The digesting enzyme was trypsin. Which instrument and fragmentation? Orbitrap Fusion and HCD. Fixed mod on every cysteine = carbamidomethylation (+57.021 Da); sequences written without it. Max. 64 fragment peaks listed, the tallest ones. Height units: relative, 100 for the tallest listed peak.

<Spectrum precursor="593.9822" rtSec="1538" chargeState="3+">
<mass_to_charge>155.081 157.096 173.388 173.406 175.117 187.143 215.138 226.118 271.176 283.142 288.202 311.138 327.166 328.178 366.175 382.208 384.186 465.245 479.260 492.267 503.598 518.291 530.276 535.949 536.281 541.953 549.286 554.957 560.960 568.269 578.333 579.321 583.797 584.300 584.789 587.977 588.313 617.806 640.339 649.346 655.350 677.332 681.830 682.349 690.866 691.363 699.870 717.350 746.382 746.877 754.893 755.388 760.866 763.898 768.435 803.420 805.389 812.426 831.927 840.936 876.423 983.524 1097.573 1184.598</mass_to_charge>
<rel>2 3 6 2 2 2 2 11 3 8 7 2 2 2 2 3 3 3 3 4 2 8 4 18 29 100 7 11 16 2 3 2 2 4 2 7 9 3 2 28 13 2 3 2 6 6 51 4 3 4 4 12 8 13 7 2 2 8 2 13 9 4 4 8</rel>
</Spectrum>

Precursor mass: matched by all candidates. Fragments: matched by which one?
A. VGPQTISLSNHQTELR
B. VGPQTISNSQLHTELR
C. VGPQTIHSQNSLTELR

Best fit: B
Compare the matched b and y ions: 16 for A, 21 for B and 14 for C.

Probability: 99%
Annotation:
155.081	GP internal
157.096	b2
175.117	y1
187.143	TI-CO internal
215.138	TI internal
226.118	PQ internal
271.176	y2-NH3
283.142	GPQ internal
288.202	y2
327.166	PQT internal
328.178	y5++
382.208	b4
384.186	GPQT internal
465.245	b5-H2O
492.267	y8++
518.291	y4
541.953	y14+++
549.286	y9++
560.960	y15+++
578.333	b6-H2O
583.797	y10-H2O++
587.977	prec-H2O+++
588.313	prec-NH3+++
640.339	y11-H2O++
649.346	y11++
655.350	y5
682.349	b13++
690.866	y12-H2O++
691.363	y12-NH3++
699.870	y12++
746.877	b14++
754.893	y13-H2O++
755.388	y13-NH3++
763.898	y13++
768.435	y6
803.420	b15++
812.426	y14++
831.927	y15-H2O++
840.936	y15++
983.524	y8
1097.573	y9
1184.598	y10